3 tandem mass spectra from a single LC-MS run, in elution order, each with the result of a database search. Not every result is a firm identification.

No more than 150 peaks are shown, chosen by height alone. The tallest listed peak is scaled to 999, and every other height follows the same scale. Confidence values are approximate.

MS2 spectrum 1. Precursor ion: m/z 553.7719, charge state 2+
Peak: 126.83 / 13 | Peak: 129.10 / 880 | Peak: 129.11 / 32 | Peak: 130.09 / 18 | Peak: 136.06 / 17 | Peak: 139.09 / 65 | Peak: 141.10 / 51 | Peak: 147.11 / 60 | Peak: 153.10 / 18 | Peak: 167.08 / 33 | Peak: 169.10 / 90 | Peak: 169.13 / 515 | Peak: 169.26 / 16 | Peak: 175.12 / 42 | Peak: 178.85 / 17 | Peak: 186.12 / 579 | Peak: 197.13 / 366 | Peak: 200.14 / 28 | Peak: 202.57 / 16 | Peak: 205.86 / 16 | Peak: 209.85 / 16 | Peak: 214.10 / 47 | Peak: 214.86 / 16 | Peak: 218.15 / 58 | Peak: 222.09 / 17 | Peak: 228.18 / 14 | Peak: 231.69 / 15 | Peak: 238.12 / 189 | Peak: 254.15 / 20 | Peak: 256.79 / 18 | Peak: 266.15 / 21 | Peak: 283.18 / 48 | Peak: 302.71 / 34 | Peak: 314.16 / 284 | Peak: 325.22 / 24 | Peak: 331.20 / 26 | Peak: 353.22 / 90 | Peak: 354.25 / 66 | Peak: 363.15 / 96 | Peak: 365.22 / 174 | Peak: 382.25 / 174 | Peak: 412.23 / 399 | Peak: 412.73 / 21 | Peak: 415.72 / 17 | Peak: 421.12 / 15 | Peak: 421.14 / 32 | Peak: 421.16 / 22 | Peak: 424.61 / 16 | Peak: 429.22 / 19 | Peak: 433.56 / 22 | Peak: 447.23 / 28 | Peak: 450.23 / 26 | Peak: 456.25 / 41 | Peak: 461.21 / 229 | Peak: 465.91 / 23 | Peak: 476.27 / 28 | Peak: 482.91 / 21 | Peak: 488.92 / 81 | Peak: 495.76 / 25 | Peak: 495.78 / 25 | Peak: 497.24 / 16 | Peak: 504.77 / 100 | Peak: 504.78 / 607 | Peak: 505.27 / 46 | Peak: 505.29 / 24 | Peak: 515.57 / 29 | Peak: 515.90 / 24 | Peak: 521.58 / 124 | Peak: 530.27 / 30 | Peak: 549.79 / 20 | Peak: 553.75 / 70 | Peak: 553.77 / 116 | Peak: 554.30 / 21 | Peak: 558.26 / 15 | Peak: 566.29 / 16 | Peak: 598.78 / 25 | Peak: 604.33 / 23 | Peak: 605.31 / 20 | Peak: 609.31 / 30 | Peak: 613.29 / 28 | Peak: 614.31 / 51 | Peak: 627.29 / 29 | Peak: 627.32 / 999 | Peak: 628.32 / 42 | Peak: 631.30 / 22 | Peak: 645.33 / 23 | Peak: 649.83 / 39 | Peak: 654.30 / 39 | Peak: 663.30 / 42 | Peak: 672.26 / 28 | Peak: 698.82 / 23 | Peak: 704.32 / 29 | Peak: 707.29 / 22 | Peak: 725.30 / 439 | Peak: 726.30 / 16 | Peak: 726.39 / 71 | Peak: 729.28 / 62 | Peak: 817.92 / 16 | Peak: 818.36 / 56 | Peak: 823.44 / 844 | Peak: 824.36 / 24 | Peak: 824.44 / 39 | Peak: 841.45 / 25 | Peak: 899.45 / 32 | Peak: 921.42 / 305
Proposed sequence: GKPVPT[Phospho]QGSR (prob. 0.70) or GKPVPTQGS[Phospho]R (prob. 0.25)
The peaks do not settle the modification site.
From protein: 2',3'-cyclic-nucleotide 3'-phosphodiesterase (CNP, P09543)
Labelled peaks (best match): 169.10 (b2-NH3) | 169.13 (internal-PV-CO) | 175.12 (y1) | 186.12 (b2) | 197.13 (internal-PV) | 266.15 (b3-NH3) | 283.18 (b3) | 314.16 (y6-H3PO4++) | 325.22 (internal-KPV) | 354.25 (a4) | 363.15 (y6++) | 365.22 (b4-NH3) | 382.25 (b4) | 412.23 (y8-H3PO4++) | 412.73 (y8-H3PO4++ 13C) | 429.22 (y4-H2O) | 447.23 (y4) | 461.21 (y8++) | 476.27 (y9-H3PO4++) | 504.78 (prec-H3PO4++) | 505.29 (prec-H3PO4++ 13C) | 530.27 (y5-H3PO4) | 553.77 (prec++) | 627.32 (y6-H3PO4) | 628.32 (y6-H3PO4 13C) | 707.29 (y6-H2O) | 725.30 (y6) | 726.30 (y6 13C) | 726.39 (y7-H3PO4) | 823.44 (y8-H3PO4) | 824.36 (y7) | 824.44 (y8-H3PO4 13C) | 921.42 (y8)

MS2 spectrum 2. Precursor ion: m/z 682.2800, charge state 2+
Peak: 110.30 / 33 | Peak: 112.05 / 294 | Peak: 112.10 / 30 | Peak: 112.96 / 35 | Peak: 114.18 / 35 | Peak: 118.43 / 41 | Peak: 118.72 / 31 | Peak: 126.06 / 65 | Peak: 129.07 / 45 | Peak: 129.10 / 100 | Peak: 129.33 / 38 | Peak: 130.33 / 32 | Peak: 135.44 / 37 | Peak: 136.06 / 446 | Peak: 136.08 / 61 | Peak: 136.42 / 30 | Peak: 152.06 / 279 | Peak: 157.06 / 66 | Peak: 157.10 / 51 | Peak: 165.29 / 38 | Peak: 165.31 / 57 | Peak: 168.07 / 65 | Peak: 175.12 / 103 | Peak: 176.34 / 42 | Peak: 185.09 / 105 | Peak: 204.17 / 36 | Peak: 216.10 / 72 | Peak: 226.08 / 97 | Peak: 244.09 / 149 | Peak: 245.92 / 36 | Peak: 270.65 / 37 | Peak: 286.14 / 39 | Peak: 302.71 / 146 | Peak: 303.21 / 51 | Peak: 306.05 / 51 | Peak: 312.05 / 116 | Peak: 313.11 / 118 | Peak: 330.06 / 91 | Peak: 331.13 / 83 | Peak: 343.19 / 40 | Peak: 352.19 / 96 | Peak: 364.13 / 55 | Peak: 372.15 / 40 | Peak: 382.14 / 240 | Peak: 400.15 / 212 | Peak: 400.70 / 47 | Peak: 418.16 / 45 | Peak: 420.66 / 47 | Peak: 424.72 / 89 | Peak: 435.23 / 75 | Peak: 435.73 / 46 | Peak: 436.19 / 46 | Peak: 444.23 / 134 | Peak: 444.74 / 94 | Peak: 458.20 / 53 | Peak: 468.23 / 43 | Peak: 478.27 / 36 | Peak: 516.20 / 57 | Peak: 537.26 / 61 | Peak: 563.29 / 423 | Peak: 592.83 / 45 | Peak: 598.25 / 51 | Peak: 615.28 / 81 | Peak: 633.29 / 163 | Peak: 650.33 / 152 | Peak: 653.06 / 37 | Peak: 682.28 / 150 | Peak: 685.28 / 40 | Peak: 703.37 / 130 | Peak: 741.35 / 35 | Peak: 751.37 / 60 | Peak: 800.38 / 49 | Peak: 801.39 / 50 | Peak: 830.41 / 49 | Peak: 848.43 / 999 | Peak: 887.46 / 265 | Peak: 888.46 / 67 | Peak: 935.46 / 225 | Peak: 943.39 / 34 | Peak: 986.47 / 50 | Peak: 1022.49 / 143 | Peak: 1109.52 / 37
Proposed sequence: SS[Phospho]SSSPTSPGSFR (prob. 0.50) or S[Phospho]SSSSPTSPGSFR (prob. 0.45)
The peaks do not settle the modification site.
From protein: Serine/threonine-protein kinase DCLK2 (DCLK2, Q8N568)
Labelled peaks (best match): 157.06 (b2-H3PO4) | 175.12 (y1) | 244.09 (b3-H3PO4) | 286.14 (internal-SPT) | 331.13 (b4-H3PO4) | 418.16 (b5-H3PO4) | 424.72 (y8++) | 468.23 (y9++) | 563.29 (y5) | 633.29 (prec-H3PO4++) | 650.33 (y6) | 682.28 (prec++) | 751.37 (y7) | 830.41 (y8-H2O) | 848.43 (y8) | 935.46 (y9) | 1022.49 (y10) | 1109.52 (y11)

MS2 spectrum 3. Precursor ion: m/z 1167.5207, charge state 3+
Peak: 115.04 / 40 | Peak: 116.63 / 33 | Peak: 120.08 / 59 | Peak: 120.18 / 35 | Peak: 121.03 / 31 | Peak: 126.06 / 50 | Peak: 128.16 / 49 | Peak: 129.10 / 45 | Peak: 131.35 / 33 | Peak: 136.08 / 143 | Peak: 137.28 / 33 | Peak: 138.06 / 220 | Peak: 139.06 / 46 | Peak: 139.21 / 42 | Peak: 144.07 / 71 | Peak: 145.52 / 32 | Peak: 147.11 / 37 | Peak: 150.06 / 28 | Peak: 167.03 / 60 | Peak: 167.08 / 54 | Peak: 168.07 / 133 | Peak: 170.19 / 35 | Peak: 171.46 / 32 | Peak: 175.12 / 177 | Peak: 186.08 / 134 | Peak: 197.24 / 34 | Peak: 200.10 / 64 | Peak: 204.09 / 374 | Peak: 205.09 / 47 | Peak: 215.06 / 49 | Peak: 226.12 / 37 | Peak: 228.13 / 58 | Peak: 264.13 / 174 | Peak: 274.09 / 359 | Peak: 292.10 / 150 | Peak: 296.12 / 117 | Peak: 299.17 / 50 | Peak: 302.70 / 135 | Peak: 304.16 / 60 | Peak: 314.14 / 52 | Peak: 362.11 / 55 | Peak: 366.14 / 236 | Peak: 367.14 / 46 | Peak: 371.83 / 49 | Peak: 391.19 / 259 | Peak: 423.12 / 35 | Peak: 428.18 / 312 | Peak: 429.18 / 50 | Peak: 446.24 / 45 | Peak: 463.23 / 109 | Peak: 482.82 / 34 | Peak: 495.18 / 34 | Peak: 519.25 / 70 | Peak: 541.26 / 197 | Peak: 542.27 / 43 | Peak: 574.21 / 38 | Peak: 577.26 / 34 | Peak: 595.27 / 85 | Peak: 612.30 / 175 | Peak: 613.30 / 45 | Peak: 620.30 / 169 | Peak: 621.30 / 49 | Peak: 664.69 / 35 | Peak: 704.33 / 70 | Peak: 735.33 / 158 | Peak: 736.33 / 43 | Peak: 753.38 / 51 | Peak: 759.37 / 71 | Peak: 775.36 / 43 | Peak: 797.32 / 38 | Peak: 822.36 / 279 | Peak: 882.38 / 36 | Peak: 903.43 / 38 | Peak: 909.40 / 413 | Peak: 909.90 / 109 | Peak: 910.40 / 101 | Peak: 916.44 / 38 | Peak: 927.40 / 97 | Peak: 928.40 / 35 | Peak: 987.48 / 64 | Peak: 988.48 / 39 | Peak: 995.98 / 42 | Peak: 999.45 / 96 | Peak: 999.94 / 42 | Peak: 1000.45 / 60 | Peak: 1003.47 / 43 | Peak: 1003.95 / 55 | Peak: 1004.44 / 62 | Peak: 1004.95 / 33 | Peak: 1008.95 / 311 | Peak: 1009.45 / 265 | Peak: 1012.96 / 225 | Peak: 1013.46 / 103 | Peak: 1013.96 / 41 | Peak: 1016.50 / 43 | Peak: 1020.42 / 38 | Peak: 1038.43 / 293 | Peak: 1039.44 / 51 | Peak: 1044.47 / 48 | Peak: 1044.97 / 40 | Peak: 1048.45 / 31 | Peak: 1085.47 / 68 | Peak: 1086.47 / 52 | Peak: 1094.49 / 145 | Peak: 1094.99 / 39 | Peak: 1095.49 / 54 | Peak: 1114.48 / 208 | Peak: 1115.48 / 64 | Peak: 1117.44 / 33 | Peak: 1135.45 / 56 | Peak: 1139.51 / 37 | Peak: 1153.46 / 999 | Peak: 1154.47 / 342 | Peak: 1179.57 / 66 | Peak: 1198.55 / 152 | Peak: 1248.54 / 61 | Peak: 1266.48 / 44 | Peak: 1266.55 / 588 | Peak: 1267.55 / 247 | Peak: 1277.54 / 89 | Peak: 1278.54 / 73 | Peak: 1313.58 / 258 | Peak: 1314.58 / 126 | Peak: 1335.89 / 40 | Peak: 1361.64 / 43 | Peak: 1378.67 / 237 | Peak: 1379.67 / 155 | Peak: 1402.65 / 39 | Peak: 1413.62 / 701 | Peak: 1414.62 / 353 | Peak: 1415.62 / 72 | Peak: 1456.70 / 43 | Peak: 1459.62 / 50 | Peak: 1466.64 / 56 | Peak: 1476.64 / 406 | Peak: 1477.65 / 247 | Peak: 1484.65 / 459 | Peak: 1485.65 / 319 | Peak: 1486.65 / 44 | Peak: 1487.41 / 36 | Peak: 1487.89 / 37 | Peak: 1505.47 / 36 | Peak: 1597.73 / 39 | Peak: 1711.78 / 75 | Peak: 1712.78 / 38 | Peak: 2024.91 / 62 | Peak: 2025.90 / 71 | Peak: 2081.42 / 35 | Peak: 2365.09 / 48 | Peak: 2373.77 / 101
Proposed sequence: AQPPS[Phospho]PPTASALDYPSENLAFIDESSDTQSER (prob. 0.85) or AQPPSPPT[Phospho]ASALDYPSENLAFIDESSDTQSER (prob. 0.05) or AQPPSPPTAS[Phospho]ALDYPSENLAFIDESSDTQSER (prob. 0.05)
The peaks do not settle the modification site.
Elemental formula: C146H223N38O60P | Backbone bonds with an ion: 21 of 31 | From protein: Potassium channel subfamily K member 4 (KCNK4, Q9NYG8)
Labelled peaks (best match): 120.08 (imm(F)) | 136.08 (imm(Y)) | 175.12 (y1) | 200.10 (b2) | 226.12 (internal-QP) | 228.13 (internal-NL) | 296.12 (internal-PSE-H2O) | 299.17 (internal-NLA) | 304.16 (y2) | 314.14 (internal-PSE) | 362.11 (internal-PPS[Phospho]) | 391.19 (y3) | 428.18 (internal-PSEN) | 429.18 (internal-PSEN 13C) | 446.24 (internal-NLAF) | 463.23 (b5-H3PO4) | 519.25 (y4) | 541.26 (internal-PSENL) | 542.27 (internal-PSENL 13C) | 612.30 (internal-PSENLA) | 613.30 (internal-PSENLA 13C) | 620.30 (y5) | 621.30 (y5 13C) | 735.33 (y6) | 736.33 (y6 13C) | 822.36 (y7) | 909.40 (y8) | 910.40 (y8 13C) | 927.40 (b9) | 928.40 (b9 13C) | 1003.95 (y18-H2O++) | 1004.44 (y18-H2O++ 13C) | 1004.95 (y18-H2O++ 13C2) | 1012.96 (y18++) | 1013.46 (y18++ 13C) | 1013.96 (y18++ 13C2) | 1020.42 (y9-H2O) | 1038.43 (y9) | 1039.44 (y9 13C) | 1085.47 (b11) | 1086.47 (b11 13C) | 1094.49 (y19++) | 1094.99 (y19++ 13C) | 1095.49 (y19++ 13C2) | 1135.45 (y10-H2O) | 1153.46 (y10) | 1154.47 (y10 13C) | 1198.55 (b12) | 1248.54 (y11-H2O) | 1266.55 (y11) | 1267.55 (y11 13C) | 1313.58 (b13) | 1314.58 (b13 13C) | 1378.67 (b14-H3PO4) | 1379.67 (b14-H3PO4 13C) | 1413.62 (y12) | 1414.62 (y12 13C) | 1415.62 (y12 13C2) | 1459.62 (b14-NH3) | 1466.64 (y13-H2O) | 1476.64 (b14) | 1477.65 (b14 13C) | 1484.65 (y13) | 1485.65 (y13 13C) | 1486.65 (y13 13C2) | 1597.73 (y14) | 1711.78 (y15) | 1712.78 (y15 13C) | 2024.91 (y18) | 2025.90 (y18 13C)

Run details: Origin (species): Homo sapiens. Recorded for this sample: material: brain tissue, hippocampal formation; clinical group: Alzheimer's disease (Braak stage III-IV); extract: Fe(III)-IMAC phosphopeptide enrichment. Protein cleavage by trypsin. Acquisition: HCD on Q Exactive HF.